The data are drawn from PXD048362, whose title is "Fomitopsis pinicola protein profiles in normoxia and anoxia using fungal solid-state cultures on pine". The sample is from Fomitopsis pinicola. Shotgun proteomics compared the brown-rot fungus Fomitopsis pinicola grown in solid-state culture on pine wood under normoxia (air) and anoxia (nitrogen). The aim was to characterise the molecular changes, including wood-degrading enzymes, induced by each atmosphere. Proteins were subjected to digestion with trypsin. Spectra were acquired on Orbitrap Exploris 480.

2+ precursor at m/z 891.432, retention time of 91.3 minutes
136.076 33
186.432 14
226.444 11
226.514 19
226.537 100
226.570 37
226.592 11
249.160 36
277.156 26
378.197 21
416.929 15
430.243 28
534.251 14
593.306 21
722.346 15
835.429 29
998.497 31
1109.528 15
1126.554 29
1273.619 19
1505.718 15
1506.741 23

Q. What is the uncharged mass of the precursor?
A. Take the m/z, subtract 1.00728, multiply what remains by 2, and you get 1780.849 Da.

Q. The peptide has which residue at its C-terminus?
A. R, arginine.

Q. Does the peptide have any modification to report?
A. No, there is none to report.

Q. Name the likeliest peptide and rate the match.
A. YITMFQYLEYPASR
Chance of being right: 0.99

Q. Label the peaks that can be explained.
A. 136.076: immonium Y, 249.160: a2, 277.156: b2, 378.197: b3, 430.243: y4, 593.306: y5, 722.346: y6, 835.429: y7, 998.497: y8, 1109.528: y9-NH3, 1126.554: y9, 1273.619: y10, 1505.718: y12